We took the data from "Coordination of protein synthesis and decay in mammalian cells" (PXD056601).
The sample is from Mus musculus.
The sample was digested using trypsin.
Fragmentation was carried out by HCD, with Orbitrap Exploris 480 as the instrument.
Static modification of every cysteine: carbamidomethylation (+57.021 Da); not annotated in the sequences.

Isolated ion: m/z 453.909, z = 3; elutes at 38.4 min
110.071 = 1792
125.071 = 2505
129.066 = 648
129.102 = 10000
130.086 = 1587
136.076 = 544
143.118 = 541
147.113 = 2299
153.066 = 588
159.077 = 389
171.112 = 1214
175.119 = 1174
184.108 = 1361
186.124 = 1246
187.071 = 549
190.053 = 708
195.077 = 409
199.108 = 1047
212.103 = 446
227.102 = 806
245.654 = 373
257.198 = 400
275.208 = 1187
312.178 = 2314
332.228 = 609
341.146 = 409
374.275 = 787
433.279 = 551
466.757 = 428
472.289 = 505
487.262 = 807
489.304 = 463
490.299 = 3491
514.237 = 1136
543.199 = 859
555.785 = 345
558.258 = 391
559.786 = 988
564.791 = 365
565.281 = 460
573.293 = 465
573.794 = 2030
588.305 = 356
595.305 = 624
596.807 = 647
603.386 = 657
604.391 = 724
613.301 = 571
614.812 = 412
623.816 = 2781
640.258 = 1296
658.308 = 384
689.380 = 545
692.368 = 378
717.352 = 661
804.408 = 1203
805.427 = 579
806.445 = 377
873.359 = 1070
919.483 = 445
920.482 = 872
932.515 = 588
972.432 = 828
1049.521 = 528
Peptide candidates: {"LGAGEKDAEDVKK": "firm"}
Mods: none; Molecular formula: C57H98N16O22; Bonds covered: 10 of 12; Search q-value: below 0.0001; Observed mass: 1358.705 Da; Order taken from the database: G4-E5, A8-E9
Matched peaks: 129.102 is y(1)-H2O; 623.816 is y(12)++; 147.113 is y(1); 130.086 is y(1)-NH3; 171.112 is b(2); 804.408 is y(7); 275.208 is y(2); 559.786 is y(10)++; 374.275 is y(3); 595.305 is y(11)++; 932.515 is y(8); 689.380 is y(6); 143.118 is a(2); 489.304 is y(4); 466.757 is y(8)++; 614.812 is y(12)-H2O++; 257.198 is y(2)-H2O
Looks chimeric with: NPPENSDIGTGKK, charge 3, m/z 452.90; its peaks: 212.103 is b(2); 332.228 is y(3); 433.279 is y(4); 490.299 is y(5); 603.386 is y(6); 919.483 is y(9)